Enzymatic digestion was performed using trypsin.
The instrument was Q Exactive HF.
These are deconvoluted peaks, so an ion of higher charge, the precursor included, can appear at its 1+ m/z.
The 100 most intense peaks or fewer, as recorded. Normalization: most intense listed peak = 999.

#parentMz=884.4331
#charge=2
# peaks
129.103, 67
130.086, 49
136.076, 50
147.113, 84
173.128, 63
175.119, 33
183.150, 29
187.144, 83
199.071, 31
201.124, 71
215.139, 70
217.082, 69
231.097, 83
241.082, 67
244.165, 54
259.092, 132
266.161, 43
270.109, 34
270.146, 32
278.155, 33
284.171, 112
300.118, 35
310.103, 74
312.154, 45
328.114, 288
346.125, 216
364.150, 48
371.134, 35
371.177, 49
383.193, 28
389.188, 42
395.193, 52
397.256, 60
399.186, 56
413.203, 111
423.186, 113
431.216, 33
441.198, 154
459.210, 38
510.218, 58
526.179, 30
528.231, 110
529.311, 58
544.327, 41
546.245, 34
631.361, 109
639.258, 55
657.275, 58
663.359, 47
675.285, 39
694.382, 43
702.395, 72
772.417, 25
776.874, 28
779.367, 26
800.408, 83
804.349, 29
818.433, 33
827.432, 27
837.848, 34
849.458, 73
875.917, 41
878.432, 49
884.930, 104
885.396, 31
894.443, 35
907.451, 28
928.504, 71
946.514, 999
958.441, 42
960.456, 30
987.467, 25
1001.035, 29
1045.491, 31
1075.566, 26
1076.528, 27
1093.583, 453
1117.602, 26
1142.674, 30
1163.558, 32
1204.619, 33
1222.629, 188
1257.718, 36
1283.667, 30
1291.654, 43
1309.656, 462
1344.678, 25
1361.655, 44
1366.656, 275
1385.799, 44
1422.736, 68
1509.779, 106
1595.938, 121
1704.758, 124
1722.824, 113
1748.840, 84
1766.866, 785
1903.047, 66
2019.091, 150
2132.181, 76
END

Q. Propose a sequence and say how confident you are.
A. EESLSEFPFASFLHK
Reliability: almost certain
Alternative assignments: none

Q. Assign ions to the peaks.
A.
y1-H2O 129.103
y1-NH3 130.086
y1 147.113
internal-SL-CO 173.128
internal-ES-H2O 199.071
internal-SL 201.124
internal-ES 217.082
a2 231.097
b2-H2O 241.082
b2 259.092
y2-H2O 266.161
y2 284.171
b3-H2O 328.114
b3 346.125
internal-SEF 364.150
y3 397.256
a4 431.216
b4-H2O 441.198
b4 459.210
b5-H2O 528.231
y4 544.327
b5 546.245
y5 631.361
b6-H2O 657.275
b6 675.285
y6 702.395
b7-H2O 804.349
y7 849.458
prec-NH3++ 875.917
y8-H2O 928.504
y8 946.514
y9-H2O 1075.566
y9 1093.583
y10-H2O 1204.619
y10 1222.629
y11-H2O 1291.654
y11 1309.656
y12 1422.736
y13 1509.779

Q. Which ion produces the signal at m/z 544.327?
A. m/z 544.327, ion y4, the last 4 residues (FLHK), charge 1+.